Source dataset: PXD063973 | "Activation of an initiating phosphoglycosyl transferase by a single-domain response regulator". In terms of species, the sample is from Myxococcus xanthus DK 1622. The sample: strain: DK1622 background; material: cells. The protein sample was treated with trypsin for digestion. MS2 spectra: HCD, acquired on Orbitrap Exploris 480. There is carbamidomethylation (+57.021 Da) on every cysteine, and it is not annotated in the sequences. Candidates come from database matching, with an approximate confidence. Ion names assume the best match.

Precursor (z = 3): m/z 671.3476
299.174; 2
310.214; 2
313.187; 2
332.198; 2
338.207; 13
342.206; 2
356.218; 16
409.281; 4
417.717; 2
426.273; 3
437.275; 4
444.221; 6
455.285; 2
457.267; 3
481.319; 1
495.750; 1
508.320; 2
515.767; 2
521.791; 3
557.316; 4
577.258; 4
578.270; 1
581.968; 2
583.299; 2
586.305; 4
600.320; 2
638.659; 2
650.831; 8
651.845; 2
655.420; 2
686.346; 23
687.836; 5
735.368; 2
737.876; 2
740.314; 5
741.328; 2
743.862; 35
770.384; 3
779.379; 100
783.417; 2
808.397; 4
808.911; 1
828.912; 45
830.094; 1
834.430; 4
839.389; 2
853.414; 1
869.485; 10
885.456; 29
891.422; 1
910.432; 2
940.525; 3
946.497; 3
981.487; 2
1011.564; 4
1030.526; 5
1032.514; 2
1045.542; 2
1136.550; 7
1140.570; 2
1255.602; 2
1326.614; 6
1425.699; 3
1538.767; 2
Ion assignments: {"y4": 444.221, "y5 +R": 600.320, "y8²⁺ +ISL": 457.267, "y9²⁺ +E": 521.791, "y10²⁺ +E": 586.305, "y11²⁺ +E": 650.831, "y12²⁺ +A": 686.346, "y13²⁺ +D": 743.862, "y14²⁺ +A": 779.379, "y15²⁺ +V": 828.912, "y16²⁺ +L": 885.456, "b3 +ELL": 356.218, "b4 +V": 455.285, "y5-NH3": 583.299, "y7-NH3": 783.417, "b3-H2O": 338.207, "b4-H2O": 437.275}
First choice: ELLVADAEEEISLRPDGR
Match probability: 99%
Precursor mass error: -0.6 ppm
Backbone bonds with an ion: 11 of 17
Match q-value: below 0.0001
Protein's organism: Myxococcus xanthus
Measured neutral mass: 2011.021 Da
Order not fixed by the main ion series: E1-L2, I11-L13, P15-R18